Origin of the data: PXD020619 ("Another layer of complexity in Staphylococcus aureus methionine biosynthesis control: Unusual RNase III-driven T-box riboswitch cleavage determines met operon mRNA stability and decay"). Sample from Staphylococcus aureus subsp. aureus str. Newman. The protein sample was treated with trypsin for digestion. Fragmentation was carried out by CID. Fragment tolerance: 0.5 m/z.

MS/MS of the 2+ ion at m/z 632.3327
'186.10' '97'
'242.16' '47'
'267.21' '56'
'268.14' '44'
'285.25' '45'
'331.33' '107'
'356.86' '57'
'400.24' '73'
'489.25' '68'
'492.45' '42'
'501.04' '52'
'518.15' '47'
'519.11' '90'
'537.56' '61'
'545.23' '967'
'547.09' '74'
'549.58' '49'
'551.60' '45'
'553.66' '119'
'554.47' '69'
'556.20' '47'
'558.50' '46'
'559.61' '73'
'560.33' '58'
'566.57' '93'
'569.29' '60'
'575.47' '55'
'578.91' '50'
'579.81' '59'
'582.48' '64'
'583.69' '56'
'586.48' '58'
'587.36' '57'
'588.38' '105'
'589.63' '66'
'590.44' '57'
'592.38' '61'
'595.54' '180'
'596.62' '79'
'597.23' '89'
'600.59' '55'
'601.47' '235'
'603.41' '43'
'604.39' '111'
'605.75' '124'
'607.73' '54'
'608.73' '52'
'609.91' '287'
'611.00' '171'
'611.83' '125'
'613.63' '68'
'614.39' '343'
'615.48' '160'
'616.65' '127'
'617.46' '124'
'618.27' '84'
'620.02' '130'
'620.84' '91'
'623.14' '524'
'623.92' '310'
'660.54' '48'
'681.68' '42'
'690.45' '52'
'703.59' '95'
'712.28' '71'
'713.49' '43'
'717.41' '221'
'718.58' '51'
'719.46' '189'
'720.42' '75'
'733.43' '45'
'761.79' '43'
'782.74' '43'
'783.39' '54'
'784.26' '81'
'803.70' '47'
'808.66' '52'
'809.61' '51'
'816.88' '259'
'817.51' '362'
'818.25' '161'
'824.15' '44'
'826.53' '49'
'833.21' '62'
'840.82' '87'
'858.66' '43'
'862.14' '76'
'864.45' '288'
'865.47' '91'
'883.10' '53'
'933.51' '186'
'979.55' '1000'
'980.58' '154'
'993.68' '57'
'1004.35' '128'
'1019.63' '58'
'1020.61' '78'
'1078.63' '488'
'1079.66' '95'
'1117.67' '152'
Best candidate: K(+57.02)VDFGDVDALK [0.50]; or (+57.02)-KVDFGDVDALK [0.40]
Localization is not certain.
Taxon: Staphylococcus aureus
Precursor neutral mass: 1262.651 Da
Matched peaks under the best match:
331.33,y(3)
545.23,y(5)
660.54,y(6)
717.41,y(7)
864.45,y(8)
979.55,y(9)
1078.63,y(10)
285.25,b(2)
400.24,b(3)
604.39,b(5)
719.46,b(6)
818.25,b(7)
933.51,b(8)
1004.35,b(9)
1117.67,b(10)
267.21,b(2)-18
586.48,b(5)-18
623.14,parent-18^2+
718.58,y(7) iso1
720.42,b(6) iso1
865.47,y(8) iso1
980.58,y(9) iso1
1079.66,y(10) iso1